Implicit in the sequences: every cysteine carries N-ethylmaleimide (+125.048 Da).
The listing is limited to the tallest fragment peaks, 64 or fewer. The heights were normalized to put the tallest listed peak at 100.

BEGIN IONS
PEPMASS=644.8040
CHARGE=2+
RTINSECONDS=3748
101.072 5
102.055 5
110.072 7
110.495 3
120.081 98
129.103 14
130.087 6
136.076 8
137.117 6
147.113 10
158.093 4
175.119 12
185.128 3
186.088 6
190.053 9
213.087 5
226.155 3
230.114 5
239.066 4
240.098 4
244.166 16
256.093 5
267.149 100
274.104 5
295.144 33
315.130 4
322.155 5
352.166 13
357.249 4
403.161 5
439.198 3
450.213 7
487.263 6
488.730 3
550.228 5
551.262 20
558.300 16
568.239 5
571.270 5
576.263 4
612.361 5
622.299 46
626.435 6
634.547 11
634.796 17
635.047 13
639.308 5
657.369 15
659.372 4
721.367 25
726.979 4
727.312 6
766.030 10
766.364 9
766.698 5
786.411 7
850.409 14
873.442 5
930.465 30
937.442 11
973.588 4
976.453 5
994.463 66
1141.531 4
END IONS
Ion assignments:
Q immonium 101.07
F immonium 120.08
y1-NH3 158.09
y1 175.12
int TQ 230.11
int GSQ[Deamidated]-H2O 256.09
a2 267.15
int GSQ[Deamidated] 274.10
b2 295.14
y2 322.16
b3 352.17
b4 439.20
y3 450.21
y4-CH4SO 487.26
y9-H2O^2+ 488.73
b5-H2O 550.23
y4 551.26
y5-CH4SO 558.30
b5 568.24
y10^2+ 571.27
y5 622.30
y6-CH4SO 657.37
y6 721.37
y7-CH4SO 786.41
y7 850.41
y8-CH4SO 873.44
y9-CH4SO 930.47
y8 937.44
y9-H2O 976.45
y9 994.46
y10 1141.53
Top hit: FFGSQ[Deamidated]VATQM[Oxidation]R
Match probability: 99%
Mods: deamidation on Q5 and oxidation on M10; Molecular formula: C56H85N15O18S; Monoisotopic mass: 1287.5918 Da; Precursor error: +1.3 ppm; Share of listed intensity explained: 72%; Bond coverage: 10 of 10; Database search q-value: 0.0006; Protein: Polyadenylate-binding protein (pAbp, P21187); Species: Drosophila melanogaster; Observed mass: 1287.593 Da; Residues whose order the peaks leave open: none

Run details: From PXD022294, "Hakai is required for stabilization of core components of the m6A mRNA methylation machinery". Sample from Drosophila melanogaster. Recorded for this sample: strain: S2R+; material: cells; silac mix: Hakai knockdown (heavy) vs lacZ control knockdown (light), forward. Cleavage enzyme: trypsin. Instrument = Q Exactive Plus; fragmentation = HCD.